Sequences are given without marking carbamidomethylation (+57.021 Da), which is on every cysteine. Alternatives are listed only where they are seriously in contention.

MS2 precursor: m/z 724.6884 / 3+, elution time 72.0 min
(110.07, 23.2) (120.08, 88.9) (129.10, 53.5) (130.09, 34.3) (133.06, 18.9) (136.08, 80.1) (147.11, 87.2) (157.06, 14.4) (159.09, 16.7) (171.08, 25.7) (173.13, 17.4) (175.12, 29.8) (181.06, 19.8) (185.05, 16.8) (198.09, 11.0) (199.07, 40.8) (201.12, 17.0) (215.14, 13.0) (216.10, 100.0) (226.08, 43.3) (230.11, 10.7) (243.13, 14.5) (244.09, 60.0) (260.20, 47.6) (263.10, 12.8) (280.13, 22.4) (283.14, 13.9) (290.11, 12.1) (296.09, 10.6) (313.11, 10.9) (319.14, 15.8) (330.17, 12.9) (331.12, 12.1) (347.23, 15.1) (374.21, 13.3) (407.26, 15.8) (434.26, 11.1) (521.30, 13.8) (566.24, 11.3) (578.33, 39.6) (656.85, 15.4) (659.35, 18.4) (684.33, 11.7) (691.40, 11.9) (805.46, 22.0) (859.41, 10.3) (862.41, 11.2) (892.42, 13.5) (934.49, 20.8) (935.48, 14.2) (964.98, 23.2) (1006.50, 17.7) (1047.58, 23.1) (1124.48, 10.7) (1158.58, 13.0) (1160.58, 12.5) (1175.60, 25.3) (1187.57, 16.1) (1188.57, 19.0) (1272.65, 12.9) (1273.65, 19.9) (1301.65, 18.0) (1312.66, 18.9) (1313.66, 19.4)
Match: NESTQNWHQLENIGNFIK, probability 99%
Calculated monoisotopic mass: 2171.0396 Da
Backbone bonds with an ion: 11 of 17
Protein match: Calponin-1 (CNN1, P51911)
Residues: 76-93
Protein's organism: Homo sapiens
Order taken from the database: N1-E2, T4-W7, H8-Q9, N12-I13
Fragment matches:
ion	m/z
imm H	110.07
imm F	120.08
y1-H2O	129.10
y1-NH3	130.09
y1	147.11
imm W	159.09
LE-CO internal	215.14
a2	216.10
b2-H2O	226.08
TQ internal	230.11
LE internal	243.13
b2	244.09
y2	260.20
b3-H2O	313.11
GNF internal	319.14
b3	331.12
y3	407.26
y4	521.30
QNWH internal	566.24
y5	578.33
y11++	656.85
y7	805.46
y8	934.49
y16++	964.98
y9	1047.58

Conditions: The sample comes from Homo sapiens. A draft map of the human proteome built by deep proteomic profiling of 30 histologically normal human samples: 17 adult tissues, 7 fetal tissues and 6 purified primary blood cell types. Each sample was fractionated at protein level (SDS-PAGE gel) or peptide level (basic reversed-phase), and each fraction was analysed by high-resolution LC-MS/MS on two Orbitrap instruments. Sample details: clinical group: histologically normal; time: adult; material: ovary; extract: basic reversed-phase peptide fractionation; method: basic reversed-phase fractionation, LTQ Orbitrap Elite; fraction: 22. Precursor fragmentation: HCD.